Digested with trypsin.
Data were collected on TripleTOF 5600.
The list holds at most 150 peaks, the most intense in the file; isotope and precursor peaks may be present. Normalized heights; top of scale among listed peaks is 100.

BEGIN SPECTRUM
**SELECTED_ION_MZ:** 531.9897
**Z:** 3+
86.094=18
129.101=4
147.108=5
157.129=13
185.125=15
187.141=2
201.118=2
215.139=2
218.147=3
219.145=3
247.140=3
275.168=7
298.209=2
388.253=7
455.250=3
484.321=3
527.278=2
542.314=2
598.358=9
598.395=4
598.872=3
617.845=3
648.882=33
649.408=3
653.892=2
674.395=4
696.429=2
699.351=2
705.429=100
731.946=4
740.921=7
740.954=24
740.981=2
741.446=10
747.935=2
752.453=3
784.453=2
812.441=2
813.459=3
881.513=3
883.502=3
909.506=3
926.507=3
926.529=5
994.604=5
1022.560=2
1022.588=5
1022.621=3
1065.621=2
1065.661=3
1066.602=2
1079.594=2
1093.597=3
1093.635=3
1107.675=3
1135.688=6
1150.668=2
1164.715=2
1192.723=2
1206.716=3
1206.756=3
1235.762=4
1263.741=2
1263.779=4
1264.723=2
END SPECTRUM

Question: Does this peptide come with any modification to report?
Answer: Yes, this peptide has carbamidomethylation on C8.

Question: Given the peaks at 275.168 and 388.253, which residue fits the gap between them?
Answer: Measured gap 113.085 versus residue mass 113.084: a match to leucine or isoleucine (L/I).

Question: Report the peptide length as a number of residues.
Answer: Residues: 15.

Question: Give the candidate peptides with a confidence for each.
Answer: {"LALTLRPC[+57.0215]APILGAK": "high, 99%"}

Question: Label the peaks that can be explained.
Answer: y2 (218.147); y3 (275.168); y4 (388.253); y6 (598.395); y9 (926.507); y11++ (598.358); y12++ (648.882); y13++ (705.429); b2 (185.125); b3 (298.209); b10 (1093.635); b11 (1206.716); y1-H2O (129.101); y5-NH3 (484.321); y8-NH3 (812.441); y9-NH3++ (455.250); y14-H2O++ (731.946); a10 (1065.621); internal-LT (215.139); internal-LRPC[+57.0215] (527.278); imm(L/I) (86.094)

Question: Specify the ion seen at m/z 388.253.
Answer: What appears at m/z 388.253 is y4, namely the last 4 residues (LGAK), charge 1+.

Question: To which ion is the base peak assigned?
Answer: m/z 705.429 = y13++; the last 13 residues (LTLRPCAPILGAK), charge 2+.

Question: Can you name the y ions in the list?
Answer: y2, y3, y4, y6, y9, y11, y12 and y13.

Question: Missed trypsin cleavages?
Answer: Missed cleavages: none.